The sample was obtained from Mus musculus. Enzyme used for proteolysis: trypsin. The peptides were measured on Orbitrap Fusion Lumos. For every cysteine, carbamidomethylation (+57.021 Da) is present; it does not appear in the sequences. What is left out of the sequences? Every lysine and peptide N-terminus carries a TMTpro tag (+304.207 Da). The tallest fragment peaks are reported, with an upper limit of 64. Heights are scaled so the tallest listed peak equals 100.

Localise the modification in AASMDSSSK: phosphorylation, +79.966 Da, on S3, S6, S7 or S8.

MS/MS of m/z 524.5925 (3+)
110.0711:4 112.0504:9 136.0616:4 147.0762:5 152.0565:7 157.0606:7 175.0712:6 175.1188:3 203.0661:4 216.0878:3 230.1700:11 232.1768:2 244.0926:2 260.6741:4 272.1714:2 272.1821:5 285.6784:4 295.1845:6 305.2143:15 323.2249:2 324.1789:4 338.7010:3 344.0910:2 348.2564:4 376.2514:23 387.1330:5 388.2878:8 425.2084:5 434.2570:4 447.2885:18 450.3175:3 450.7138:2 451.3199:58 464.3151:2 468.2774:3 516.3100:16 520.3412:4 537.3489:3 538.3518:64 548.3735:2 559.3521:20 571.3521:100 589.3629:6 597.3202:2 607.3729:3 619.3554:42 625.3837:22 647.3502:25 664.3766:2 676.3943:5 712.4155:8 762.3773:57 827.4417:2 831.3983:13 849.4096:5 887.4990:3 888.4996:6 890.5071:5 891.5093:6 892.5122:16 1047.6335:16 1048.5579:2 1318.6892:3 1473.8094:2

S3, not S6, is consistent with y4 at 712.4155 and y5 at 827.4417. With the modification on S3 there is a fit to y3 at 625.3837, y4 at 712.4155 and y5 at 827.4417; with it on S7 there is not. With the modification on S3 there is a fit to y2 at 538.3518, y3 at 625.3837 and y4 at 712.4155; with it on S8 there is not. The modification resides on S3; written in full, AAS[Phospho]MDSSSK.

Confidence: high, 99%
Fragment annotation: 147.0762: int SS-28; 157.0606: int SS-18; 175.0712: int SS; 203.0661: int DS; 260.6741: y2-18(2+); 305.2143: tag ion; 348.2564: a1; 376.2514: b1; 447.2885: b2; 451.3199: y1; 516.3100: b3-98; 520.3412: y2-18; 538.3518: y2; 607.3729: y3-18; 625.3837: y3; 647.3502: b4-98; 712.4155: y4; 762.3773: b5-98; 827.4417: y5; 849.4096: b6-98